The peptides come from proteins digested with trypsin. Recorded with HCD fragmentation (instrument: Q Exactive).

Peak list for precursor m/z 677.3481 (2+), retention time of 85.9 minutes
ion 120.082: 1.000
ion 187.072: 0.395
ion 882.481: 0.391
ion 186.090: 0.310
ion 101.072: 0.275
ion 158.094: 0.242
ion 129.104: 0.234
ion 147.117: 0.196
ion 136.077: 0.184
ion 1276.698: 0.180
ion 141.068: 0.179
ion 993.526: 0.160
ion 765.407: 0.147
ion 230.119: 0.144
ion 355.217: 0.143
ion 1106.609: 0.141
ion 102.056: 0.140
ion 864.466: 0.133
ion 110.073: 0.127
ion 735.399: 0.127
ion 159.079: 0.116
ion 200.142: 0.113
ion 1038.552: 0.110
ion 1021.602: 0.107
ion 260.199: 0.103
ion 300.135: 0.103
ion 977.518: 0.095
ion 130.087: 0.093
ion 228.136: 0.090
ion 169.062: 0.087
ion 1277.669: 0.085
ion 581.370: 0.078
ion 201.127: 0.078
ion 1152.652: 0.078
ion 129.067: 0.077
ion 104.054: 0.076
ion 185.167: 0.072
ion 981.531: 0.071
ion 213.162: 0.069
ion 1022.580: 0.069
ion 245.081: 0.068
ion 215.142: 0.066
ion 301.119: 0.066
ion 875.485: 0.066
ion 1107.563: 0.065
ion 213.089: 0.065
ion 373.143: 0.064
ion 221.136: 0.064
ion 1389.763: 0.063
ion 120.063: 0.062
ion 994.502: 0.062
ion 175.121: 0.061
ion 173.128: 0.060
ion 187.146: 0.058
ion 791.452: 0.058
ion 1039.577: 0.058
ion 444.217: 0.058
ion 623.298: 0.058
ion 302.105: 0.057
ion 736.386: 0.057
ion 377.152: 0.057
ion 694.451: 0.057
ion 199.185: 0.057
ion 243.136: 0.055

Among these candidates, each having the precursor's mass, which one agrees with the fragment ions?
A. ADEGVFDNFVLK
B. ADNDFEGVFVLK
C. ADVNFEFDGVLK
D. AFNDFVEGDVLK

Option A: ADEGVFDNFVLK. Count of matched b and y ions: 6 for A, 4 for B, 2 for C and 1 for D.

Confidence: 99%
Assignments:
260.199: y2
735.399: y6
882.481: y7
981.531: y8
1038.552: y9
187.072: b2
129.104: y1-H2O
130.087: y1-NH3
864.466: y7-H2O
169.062: b2-H2O
159.079: a2
102.056: E immonium
120.082: F immonium